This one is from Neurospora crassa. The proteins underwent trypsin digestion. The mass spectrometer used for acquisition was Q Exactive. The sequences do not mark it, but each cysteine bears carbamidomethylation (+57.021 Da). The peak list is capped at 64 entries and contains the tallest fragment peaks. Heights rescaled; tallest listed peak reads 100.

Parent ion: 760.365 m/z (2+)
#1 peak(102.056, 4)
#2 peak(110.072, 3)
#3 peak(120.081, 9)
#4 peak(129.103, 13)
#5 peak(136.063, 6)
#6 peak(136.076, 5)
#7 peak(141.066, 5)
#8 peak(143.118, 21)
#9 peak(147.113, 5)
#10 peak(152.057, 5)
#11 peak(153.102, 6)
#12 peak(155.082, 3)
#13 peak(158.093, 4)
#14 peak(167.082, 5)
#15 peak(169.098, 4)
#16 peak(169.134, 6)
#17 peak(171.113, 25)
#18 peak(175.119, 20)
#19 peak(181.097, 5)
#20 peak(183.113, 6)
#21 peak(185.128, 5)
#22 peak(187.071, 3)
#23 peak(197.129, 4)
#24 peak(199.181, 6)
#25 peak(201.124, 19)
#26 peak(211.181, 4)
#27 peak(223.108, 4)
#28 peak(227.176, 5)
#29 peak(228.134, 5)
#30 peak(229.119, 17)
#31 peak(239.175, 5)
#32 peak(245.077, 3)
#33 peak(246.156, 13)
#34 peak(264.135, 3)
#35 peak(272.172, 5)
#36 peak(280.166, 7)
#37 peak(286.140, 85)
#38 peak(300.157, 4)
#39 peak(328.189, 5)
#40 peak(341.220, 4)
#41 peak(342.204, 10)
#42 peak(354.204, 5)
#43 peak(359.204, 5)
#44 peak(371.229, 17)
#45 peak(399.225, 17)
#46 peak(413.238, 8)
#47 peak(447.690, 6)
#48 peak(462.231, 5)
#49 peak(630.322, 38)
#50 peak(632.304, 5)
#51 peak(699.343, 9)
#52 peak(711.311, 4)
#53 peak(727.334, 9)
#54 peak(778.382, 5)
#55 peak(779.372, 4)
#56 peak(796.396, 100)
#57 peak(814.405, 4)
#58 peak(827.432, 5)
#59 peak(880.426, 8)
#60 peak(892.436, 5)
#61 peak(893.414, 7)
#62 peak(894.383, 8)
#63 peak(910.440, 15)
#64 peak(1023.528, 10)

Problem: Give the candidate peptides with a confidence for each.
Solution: {"AVDLLNPS[+79.9663]PASEAR": "very strong"}

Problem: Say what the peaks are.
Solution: 102.06 (imm. E), 143.12 (a2), 153.10 (b2-H2O), 158.09 (y1-NH3), 169.10 (internal-PA), 171.11 (b2), 175.12 (y1), 199.18 (internal-LL-CO), 201.12 (internal-DL-CO), 227.18 (internal-LL), 228.13 (internal-LN), 229.12 (internal-DL), 246.16 (y2), 286.14 (b3), 328.19 (internal-VDL), 341.22 (internal-LLN), 342.20 (internal-DLL), 371.23 (a4), 399.23 (b4), 447.69 (y8++), 462.23 (y4), 630.32 (y6), 699.34 (y7-H3PO4), 796.40 (y8-H3PO4), 910.44 (y9-H3PO4), 1023.53 (y10-H3PO4)

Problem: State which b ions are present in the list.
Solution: b2, b3 and b4.

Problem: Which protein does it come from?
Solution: Small ribosomal subunit protein eS27 (crp-6, Q7RVN2), residues 4 to 17.

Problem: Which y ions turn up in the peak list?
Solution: y1, y2, y4, y6 and y8.

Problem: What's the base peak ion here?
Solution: Peak at m/z 796.396, assigned y8-H3PO4: the last 8 residues (PSPASEAR), charge 1+ after loss of phosphoric acid.